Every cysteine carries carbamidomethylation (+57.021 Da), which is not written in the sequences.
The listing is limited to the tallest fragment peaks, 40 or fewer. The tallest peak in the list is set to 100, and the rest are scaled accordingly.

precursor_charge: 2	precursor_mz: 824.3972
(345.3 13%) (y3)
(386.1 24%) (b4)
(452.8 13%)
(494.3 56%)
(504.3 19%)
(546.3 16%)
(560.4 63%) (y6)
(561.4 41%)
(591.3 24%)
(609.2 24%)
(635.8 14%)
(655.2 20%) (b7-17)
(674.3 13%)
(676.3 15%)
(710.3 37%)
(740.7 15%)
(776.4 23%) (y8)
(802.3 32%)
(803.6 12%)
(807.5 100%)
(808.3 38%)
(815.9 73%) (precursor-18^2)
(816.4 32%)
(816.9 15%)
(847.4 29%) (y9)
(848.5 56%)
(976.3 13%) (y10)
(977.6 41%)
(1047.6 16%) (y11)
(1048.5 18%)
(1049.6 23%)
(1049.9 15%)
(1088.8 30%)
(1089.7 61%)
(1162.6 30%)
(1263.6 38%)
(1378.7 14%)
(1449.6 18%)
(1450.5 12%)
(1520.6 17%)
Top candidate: KAADTNAEATDGSAGLR
Reliability: 90%
Mods: none
Theoretical neutral mass: 1646.7860 Da
Explained intensity: 23%
Bond coverage: 7 of 16
Observed mass: 1646.780 Da

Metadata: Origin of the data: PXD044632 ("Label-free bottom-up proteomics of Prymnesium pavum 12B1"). The biological source of the sample is Prymnesium parvum. Sample conditions: strain: 12B1; material: lyophilized cell pellet; extract: tryptic peptides (urea/SDS lysate). Enzyme: trypsin. The measurements used Orbitrap Fusion as the mass spectrometer and CID for fragmentation. The fragment scans are low resolution (about ±0.5 m/z).